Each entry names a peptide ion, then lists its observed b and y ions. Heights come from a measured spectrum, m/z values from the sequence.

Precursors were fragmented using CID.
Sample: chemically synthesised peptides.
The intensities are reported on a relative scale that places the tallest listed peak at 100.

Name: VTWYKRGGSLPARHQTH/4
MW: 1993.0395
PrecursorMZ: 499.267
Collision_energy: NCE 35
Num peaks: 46
156.077 7 y1
193.095 1 y3 2+
201.123 6 b2
226.786 1 y5 3+
257.124 1 y2
261.625 1 y4 2+
278.826 1 b6 3+
297.833 1 b7 3+
320.510 1 y8 3+
368.528 1 y10 3+
375.194 1 y6 2+
385.183 2 y3
387.203 1 b3
387.535 1 y11 3+
417.735 2 b6 2+
423.720 6 y7 2+
439.569 6 y12 3+
439.575 6 b12 3+
474.756 52 b8 2+
480.262 2 y8 2+
482.268 10 y13 3+
491.609 3 b13 3+
518.272 1 b9 2+
522.242 3 y4
523.778 1 y9 2+
536.622 24 y14 3+
537.295 13 b14 3+
550.266 1 b4
574.814 3 b10 2+
579.981 6 b15 3+
580.800 15 y11 2+
623.341 7 b11 2+
632.331 100 y16 3+
678.343 1 y5
678.361 1 b5
722.898 1 y13 2+
736.910 1 b13 2+
749.380 1 y6
834.462 1 b6
846.433 2 y7
869.468 1 b15 2+
897.469 1 y15 2+
948.505 1 b8
959.517 1 y8
1103.570 1 y10
1148.621 1 b10

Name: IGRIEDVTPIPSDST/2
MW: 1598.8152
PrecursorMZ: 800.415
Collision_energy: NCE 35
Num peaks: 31
322.124 1 y3
327.214 1 b3
392.222 1 b7 2+
409.157 1 y4
440.298 1 b4
491.272 1 b9 2+
506.209 67 y5
547.814 1 b10 2+
569.341 3 b5
596.340 1 b11 2+
619.293 1 y6
639.856 1 b12 2+
684.367 2 b6
697.370 4 b13 2+
715.362 1 y13 2+
716.346 27 y7
740.886 8 b14 2+
743.873 1 y14 2+
783.436 25 b7
817.394 20 y8
884.484 32 b8
916.462 1 y9
981.536 1 b9
1031.489 2 y10
1094.620 100 b10
1160.532 1 y11
1191.673 1 b11
1273.616 1 y12
1278.705 1 b12
1393.732 1 b13
1429.717 1 y13

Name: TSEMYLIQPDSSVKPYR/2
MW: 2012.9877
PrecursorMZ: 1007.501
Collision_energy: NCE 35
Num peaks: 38
318.130 1 b3
338.182 1 y2
435.235 14 y3
449.170 1 b4
476.248 1 y8 2+
524.775 1 y9 2+
563.330 6 y4
612.233 3 b5
645.346 1 y11 2+
662.398 3 y5
701.888 3 y12 2+
725.317 10 b6
749.430 3 y6
783.420 5 y13 2+
790.387 1 b14 2+
836.462 25 y7
838.401 12 b7
848.940 7 y14 2+
913.461 4 y15 2+
920.445 1 b16 2+
951.489 4 y8
956.977 1 y16 2+
966.460 6 b8
1048.542 100 y9
1063.513 1 b9
1176.601 47 y10
1178.540 7 b10
1265.572 1 b11
1289.685 29 y11
1352.604 1 b12
1402.769 12 y12
1451.672 1 b13
1565.832 3 y13
1579.767 1 b14
1676.820 1 b15
1696.873 1 y14
1825.915 1 y15
1839.883 1 b16

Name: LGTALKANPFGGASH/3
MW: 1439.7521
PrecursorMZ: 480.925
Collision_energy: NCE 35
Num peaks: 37
156.077 2 y1
171.113 2 b2
186.087 1 y4 2+
214.598 1 y5 2+
243.109 1 y2
272.160 2 b3
288.132 1 y6 2+
314.146 2 y3
328.211 1 b7 2+
336.659 46 y7 2+
343.198 2 b4
371.167 10 y4
385.232 2 b8 2+
393.680 2 y8 2+
428.189 100 y5
429.199 21 y9 2+
433.758 7 b9 2+
456.282 5 b5
493.246 25 y10 2+
507.293 16 b10 2+
535.803 4 b11 2+
549.788 20 y11 2+
564.314 1 b12 2+
575.257 8 y6
584.377 1 b6
585.307 25 y12 2+
599.833 1 b13 2+
635.831 35 y13 2+
643.349 2 b14 2+
655.414 20 b7
664.341 10 y14 2+
672.310 7 y7
769.457 7 b8
786.353 1 y8
857.390 1 y9
985.485 1 y10
1098.569 1 y11

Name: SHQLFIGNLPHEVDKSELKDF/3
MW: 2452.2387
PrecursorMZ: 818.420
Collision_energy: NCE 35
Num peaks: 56
261.650 1 y4 2+
281.113 1 y2
307.158 1 b5 2+
326.171 1 y5 2+
353.157 19 b3
392.211 1 b7 2+
409.208 5 y3
433.735 1 y7 2+
449.233 1 b8 2+
466.241 12 b4
491.248 1 y8 2+
505.775 1 b9 2+
522.292 7 y4
554.301 1 b10 2+
605.304 2 y10 2+
613.309 16 b5
622.830 2 b11 2+
651.335 2 y5
673.833 3 y11 2+
687.352 6 b12 2+
722.359 15 y12 2+
726.393 27 b6
736.886 16 b13 2+
738.367 19 y6
778.901 10 y13 2+
783.415 8 b7
794.399 14 b14 2+
835.923 7 y14 2+
858.447 3 b15 2+
864.434 49 y15 2+
866.462 17 y7
897.458 7 b8
901.963 3 b16 2+
920.976 50 y16 2+
966.484 18 b17 2+
981.489 8 y8
994.510 86 y17 2+
1010.542 15 b9
1023.026 17 b18 2+
1051.052 97 y18 2+
1080.557 8 y9
1087.074 7 b19 2+
1107.595 39 b10
1115.081 100 y19 2+
1144.587 5 b20 2+
1183.611 1 y20 2+
1209.600 3 y10
1244.653 1 b11
1346.659 3 y11
1373.696 1 b12
1443.711 7 y12
1472.765 1 b13
1556.796 1 y13
1587.791 1 b14
1670.838 1 y14
1727.860 1 y15